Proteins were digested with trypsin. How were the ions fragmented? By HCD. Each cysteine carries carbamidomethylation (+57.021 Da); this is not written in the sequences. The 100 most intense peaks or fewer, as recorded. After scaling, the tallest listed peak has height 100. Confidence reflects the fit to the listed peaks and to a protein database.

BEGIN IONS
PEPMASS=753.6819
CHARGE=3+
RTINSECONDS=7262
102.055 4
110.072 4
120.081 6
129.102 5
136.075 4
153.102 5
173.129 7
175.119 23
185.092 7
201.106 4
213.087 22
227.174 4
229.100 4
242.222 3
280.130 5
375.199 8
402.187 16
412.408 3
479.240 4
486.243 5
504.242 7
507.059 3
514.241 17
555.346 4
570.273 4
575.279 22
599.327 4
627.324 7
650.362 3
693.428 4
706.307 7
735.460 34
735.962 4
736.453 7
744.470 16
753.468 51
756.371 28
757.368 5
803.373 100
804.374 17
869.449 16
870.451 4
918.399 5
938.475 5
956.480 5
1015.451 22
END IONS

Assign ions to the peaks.
175.119  y1 +R
375.199  y3 +AE
504.242  y4 +E
575.279  y5 +A
803.373  y7 +PM
402.187  y7²⁺
918.399  y8 +D
1015.451  y9 +P
280.130  b3 +[Gln->pyro-Glu]-QAP
514.241  b5 +PH
627.324  b6 +I
756.371  b7 +E
869.449  b8 +L
956.480  b9 +S
938.475  b9-H2O
570.273  b11-H2O²⁺
486.243  a5
599.327  a6
185.092  internal SP
201.106  internal PM-CO
213.087  internal PD
229.100  internal PM
102.055  imm E
110.072  imm H
757.368  b7 iso1
804.374  y7 iso1
870.451  b8 iso1

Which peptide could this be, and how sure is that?
[Gln->pyro-Glu]-QAPPHIELSNSSPDPMAEAER
Reliability: almost certain